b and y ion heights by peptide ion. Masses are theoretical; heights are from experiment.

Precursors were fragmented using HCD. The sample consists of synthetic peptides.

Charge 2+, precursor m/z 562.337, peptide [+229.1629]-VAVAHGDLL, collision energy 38
245.186 | 20 y2
329.239 | 40 b1
354.224 | 170 b5^2+
382.734 | 110 b6^2+
400.276 | 90 b2
440.248 | 1000 b7^2+
496.790 | 60 b8^2+
499.344 | 200 b3
554.293 | 20 y5
570.381 | 510 b4
707.440 | 20 b5
879.489 | 10 b7

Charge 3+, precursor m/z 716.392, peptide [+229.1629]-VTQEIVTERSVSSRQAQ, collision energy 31
147.076 | 390 y1
218.114 | 210 y2
329.239 | 500 b1
346.172 | 50 y3
388.206 | 30 y7^2+
430.286 | 130 b2
502.273 | 60 y4
509.773 | 630 y9^2+
558.345 | 180 b3
574.294 | 60 y10^2+
589.305 | 110 y5
624.818 | 70 y11^2+
643.369 | 440 b9^2+
676.337 | 290 y6
686.885 | 110 b10^2+
687.387 | 1000 b4
730.894 | 610 y13^2+
736.420 | 160 b11^2+
775.406 | 130 y7
779.936 | 110 b12^2+
795.416 | 70 y14^2+
800.472 | 370 b5
823.452 | 90 b13^2+
859.445 | 110 y15^2+
862.438 | 290 y8
899.540 | 200 b6
909.969 | 530 y16^2+
1000.588 | 50 b7
1129.630 | 60 b8

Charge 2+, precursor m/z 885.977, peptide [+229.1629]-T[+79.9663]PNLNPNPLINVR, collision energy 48
175.119 | 1000 y1
274.187 | 310 y2
388.230 | 280 y3
411.184 | 330 b1
501.314 | 210 y4
614.398 | 60 y5
622.280 | 90 b3
711.451 | 410 y6
735.364 | 40 b4
825.494 | 70 y7
849.407 | 70 b5
922.547 | 400 y8
1036.590 | 100 y9
1149.674 | 70 y10
1263.717 | 30 y11
1360.770 | 120 y12